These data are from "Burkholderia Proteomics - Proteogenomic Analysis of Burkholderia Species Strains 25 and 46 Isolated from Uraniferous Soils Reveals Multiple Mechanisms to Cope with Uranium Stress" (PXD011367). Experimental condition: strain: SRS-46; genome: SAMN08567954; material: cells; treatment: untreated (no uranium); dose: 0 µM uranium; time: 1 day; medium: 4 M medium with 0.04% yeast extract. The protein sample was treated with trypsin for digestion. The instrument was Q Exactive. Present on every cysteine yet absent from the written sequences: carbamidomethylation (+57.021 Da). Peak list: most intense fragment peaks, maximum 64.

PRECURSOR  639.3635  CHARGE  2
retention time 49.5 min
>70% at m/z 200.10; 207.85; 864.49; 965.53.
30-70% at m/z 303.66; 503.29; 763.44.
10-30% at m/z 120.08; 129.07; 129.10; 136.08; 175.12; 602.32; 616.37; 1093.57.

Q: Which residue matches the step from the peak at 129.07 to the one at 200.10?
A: The residue matching the gap of 71.03 is alanine (A), residue mass 71.04.

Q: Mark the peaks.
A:
175.12 → y1 +R
503.29 → y5
616.37 → y6 +I
763.44 → y7 +F
864.49 → y8 +T
965.53 → y9 +T
129.07 → b2 +GA
200.10 → b3 +A
120.08 → Imm-F

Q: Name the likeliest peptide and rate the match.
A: GAALTTFISLAGR 99%

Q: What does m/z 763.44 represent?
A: The signal at m/z 763.44 is annotated y7: the last 7 residues (FISLAGR), charge 1+.

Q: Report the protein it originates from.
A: Ribonuclease E (rne, A0A0J5WE02, Burkholderia cepacia), residues 112 to 124; it is shared, with other genes numbering 1.